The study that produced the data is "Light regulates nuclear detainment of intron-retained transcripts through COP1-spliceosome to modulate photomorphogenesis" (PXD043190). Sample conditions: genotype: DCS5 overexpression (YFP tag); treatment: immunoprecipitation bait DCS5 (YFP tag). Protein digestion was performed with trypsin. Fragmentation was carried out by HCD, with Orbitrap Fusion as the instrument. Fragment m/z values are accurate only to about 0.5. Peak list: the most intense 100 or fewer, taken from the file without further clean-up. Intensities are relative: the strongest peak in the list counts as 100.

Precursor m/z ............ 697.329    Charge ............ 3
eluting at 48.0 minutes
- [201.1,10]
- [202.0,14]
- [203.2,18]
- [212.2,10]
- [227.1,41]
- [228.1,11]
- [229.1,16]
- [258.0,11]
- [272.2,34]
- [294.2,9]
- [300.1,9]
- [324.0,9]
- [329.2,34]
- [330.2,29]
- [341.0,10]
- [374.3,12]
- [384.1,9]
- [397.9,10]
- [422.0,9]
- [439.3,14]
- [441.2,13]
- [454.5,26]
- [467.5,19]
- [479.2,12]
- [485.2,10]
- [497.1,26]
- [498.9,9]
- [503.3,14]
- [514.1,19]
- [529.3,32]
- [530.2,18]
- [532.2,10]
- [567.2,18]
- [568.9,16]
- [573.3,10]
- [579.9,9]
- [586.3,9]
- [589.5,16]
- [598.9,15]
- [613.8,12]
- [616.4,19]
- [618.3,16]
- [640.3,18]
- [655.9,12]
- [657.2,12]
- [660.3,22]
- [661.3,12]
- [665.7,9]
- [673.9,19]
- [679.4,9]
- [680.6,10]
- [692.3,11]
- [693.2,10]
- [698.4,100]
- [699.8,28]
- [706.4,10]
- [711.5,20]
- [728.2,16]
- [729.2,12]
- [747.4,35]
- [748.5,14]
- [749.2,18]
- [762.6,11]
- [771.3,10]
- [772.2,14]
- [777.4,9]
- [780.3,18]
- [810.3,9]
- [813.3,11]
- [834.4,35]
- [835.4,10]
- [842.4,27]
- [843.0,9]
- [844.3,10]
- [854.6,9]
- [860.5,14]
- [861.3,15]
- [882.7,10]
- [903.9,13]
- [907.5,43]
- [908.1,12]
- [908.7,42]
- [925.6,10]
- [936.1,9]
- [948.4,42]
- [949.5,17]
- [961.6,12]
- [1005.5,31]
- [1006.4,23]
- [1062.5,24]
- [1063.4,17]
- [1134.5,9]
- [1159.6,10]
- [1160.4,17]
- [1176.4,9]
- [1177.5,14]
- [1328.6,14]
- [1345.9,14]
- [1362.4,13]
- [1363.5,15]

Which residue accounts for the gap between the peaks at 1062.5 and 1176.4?
Gap of 113.9 observed, consistent with residue mass 114.0 for asparagine (N).

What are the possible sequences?
TTNSGAPVWNNNSSMTVGPR, 0.99

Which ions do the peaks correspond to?
203.2 is b_2+, 272.2 is y_2+, 300.1 is b_3-NH3+, 329.2 is y_3+, 374.3 is y_7++, 529.3 is y_5+, 532.2 is b_6+, 579.9 is y_11-H2O++, 660.3 is y_6+, 661.3 is y_6+ M+1, 747.4 is y_7+, 748.5 is y_7+ M+1, 780.3 is y_14++, 834.4 is y_8+, 835.4 is y_8+ M+1, 844.3 is y_16++, 948.4 is y_9+, 949.5 is y_9+ M+1, 1062.5 is y_10+, 1063.4 is y_10+ M+1, 1176.4 is y_11+

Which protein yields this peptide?
Catalase-2 (CAT2, P25819), residues 18 to 37 (shared; other genes: 3).